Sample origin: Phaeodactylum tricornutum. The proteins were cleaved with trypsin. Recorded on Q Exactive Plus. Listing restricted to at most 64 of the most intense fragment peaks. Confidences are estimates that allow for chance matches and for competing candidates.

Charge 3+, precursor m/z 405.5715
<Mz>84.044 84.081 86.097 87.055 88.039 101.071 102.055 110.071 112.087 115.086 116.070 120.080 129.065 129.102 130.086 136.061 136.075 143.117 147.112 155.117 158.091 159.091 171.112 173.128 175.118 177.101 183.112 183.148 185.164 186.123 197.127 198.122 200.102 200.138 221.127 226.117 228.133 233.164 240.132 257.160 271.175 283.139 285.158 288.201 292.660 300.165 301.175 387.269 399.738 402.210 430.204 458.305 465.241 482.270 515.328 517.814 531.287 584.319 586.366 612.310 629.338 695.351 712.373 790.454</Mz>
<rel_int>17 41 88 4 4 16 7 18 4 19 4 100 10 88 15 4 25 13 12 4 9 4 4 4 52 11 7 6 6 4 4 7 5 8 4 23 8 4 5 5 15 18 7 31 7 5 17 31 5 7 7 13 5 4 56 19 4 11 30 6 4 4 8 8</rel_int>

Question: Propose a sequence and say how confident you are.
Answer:
1) AKPQGFAGAVLR	confident

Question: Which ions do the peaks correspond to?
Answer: {"immonium F": 120.08, "immonium L/I": 86.10, "y5": 515.33, "y1": 175.12, "immonium K-NH3": 84.08, "y2": 288.20, "y3": 387.27, "y6": 586.37, "internal PQ": 226.12, "internal PQG": 283.14, "immonium Q-NH3": 84.04, "immonium Q": 101.07, "y2-NH3": 271.18, "y4": 458.31, "internal AV-CO": 143.12, "internal AG": 129.07, "y1-NH3": 158.09, "b2": 200.14, "y8": 790.45, "internal GAV": 228.13, "internal PQ-CO": 198.12, "internal PQGF": 430.20, "b2-NH3": 183.11, "b6-NH3": 612.31, "internal AGA": 200.10, "b5-NH3": 465.24, "internal AV": 171.11, "immonium R-NH3": 112.09, "b6": 629.34, "b5": 482.27}

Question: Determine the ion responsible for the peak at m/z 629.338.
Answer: m/z: 629.338 | Ion: b6 | Description: the first 6 residues (AKPQGF), charge 1+

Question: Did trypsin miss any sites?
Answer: No, none.